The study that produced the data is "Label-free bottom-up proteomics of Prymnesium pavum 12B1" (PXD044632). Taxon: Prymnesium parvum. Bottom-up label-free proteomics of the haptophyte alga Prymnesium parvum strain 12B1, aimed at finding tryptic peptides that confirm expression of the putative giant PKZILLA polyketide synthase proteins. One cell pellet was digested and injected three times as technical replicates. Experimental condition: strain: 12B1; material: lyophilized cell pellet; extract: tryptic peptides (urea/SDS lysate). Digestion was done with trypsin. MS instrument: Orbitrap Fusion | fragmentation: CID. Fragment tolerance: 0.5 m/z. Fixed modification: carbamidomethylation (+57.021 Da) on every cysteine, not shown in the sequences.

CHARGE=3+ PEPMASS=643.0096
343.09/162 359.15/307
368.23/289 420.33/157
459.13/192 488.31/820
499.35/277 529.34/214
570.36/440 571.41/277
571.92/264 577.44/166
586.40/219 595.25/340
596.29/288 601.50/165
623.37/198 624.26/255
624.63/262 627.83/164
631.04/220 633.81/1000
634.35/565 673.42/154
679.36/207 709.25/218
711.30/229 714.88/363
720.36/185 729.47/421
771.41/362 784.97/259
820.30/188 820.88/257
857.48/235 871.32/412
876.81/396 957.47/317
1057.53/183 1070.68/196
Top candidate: NATVIAADSGGLQQIEALR [99%]
Mods: none
Chemical formula: C81H139N25O29
Monoisotopic mass: 1926.0171 Da
Cleavages seen: 12 of 18
Measured neutral mass: 1926.007 Da
Order taken from the database: N1-A2, T3-V4, A7-D8, S9-G11, A17-L18
Assigned peaks: y3 = 359.15; y4 = 488.31; y5 = 601.50; y6 = 729.47; y7 = 857.48; y11++ = 586.40; y13++ = 679.36; y14++ = 714.88; y15++ = 771.41; y17++ = 871.32; b5 = 499.35; b6 = 570.36; b11 = 957.47; b12 = 1070.68; b15++ = 720.36; b16++ = 784.97; b18++ = 876.81; y11-H2O++ = 577.44; b4-H2O = 368.23; b7-H2O = 623.37; b7-NH3 = 624.26; y16++ or b17++ = 820.88